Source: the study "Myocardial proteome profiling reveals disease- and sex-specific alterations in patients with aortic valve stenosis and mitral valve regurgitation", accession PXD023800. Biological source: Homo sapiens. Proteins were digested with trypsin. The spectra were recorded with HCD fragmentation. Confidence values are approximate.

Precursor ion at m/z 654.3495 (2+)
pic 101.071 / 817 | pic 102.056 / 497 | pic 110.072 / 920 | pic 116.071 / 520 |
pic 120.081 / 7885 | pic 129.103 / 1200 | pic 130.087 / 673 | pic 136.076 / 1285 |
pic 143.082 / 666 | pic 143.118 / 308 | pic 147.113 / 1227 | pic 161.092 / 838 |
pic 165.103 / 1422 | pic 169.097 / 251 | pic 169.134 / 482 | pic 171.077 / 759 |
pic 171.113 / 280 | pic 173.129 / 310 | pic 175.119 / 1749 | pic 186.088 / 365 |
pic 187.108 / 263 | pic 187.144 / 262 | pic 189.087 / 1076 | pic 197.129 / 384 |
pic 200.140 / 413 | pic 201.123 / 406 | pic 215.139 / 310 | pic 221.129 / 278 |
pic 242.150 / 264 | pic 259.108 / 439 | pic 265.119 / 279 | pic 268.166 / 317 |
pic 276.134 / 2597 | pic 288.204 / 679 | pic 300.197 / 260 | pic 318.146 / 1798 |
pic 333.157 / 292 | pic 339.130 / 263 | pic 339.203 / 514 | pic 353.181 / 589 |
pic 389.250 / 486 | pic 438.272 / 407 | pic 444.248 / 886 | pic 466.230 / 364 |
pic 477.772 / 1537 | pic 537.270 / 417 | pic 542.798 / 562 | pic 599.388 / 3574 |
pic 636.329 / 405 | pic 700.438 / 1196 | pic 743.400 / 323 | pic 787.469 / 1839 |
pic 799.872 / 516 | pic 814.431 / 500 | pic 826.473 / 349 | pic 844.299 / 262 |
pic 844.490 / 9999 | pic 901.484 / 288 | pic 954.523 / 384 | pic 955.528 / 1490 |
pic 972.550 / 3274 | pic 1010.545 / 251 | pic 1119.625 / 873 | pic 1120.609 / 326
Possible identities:
1. STFQGSTPLTIR (confidence 0.99)
Modified residues: none | Calculated mass: 1306.6881 Da | Intensity explained: 69% | Neutral mass: 1306.684 Da | Stretches of unproven order: S1-T2, P8-L9
Assignments: 101.071 is imm Q; 120.081 is imm F; 161.092 is a2; 171.077 is b2-H2O; 175.119 is y1; 186.088 is int QG; 187.144 is int LT-CO; 189.087 is b2; 197.129 is int LT-H2O; 215.139 is int LT; 276.134 is int FQ; 288.204 is y2; 318.146 is b3-H2O; 333.157 is int FQG; 389.250 is y3; 477.772 is y9-H2O^2; 599.388 is y5; 700.438 is y6; 787.469 is y7; 826.473 is y8-H2O; 844.490 is y8; 955.528 is y9-NH3; 972.550 is y9; 1119.625 is y10